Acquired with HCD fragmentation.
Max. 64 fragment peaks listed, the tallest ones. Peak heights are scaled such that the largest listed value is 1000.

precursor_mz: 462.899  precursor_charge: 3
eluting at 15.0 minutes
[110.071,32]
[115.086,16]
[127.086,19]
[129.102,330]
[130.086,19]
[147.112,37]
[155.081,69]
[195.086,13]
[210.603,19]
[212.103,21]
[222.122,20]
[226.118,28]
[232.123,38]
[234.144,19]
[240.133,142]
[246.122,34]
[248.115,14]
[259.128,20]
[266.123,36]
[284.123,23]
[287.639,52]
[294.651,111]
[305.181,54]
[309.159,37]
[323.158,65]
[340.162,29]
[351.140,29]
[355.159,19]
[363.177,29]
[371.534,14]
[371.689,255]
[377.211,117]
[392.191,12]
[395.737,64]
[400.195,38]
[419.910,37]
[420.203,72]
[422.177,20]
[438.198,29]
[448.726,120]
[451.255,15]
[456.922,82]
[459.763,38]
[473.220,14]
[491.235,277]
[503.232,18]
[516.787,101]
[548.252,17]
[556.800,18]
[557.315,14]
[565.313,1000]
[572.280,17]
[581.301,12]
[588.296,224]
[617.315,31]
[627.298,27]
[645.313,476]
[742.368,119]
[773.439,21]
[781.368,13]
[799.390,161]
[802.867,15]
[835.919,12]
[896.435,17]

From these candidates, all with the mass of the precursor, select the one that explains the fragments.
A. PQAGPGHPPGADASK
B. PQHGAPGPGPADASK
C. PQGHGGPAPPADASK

Selected: B, PQHGAPGPGPADASK. Matched b and y ions per candidate: 11 for A, 19 for B and 13 for C.

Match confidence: firm
Assigned peaks: 645.313: b(7), 129.102: y(1)-H2O, 491.235: b(5), 371.689: b(8)^2, 588.296: b(6), 799.390: b(9), 448.726: b(10)^2, 742.368: b(8), 294.651: b(6)^2, 420.203: b(4), 155.081: internal PG, 323.158: b(7)^2, 305.181: y(3), 400.195: b(9)^2, 147.112: y(1), 266.123: internal QH, 246.122: b(5)^2, 110.071: imm. H, 617.315: a(7), 363.177: b(3), 438.198: internal PGPAD, 226.118: b(2), 627.298: b(7)-H2O, 284.123: internal PAD, 212.103: internal GPG, 210.603: b(4)^2, 355.159: internal PADA, 130.086: y(1)-NH3, 234.144: y(2), 127.086: internal PG-CO, 572.280: y(13)-H2O^2, 896.435: b(10), 473.220: b(5)-H2O, 195.086: internal HG, 781.368: b(9)-H2O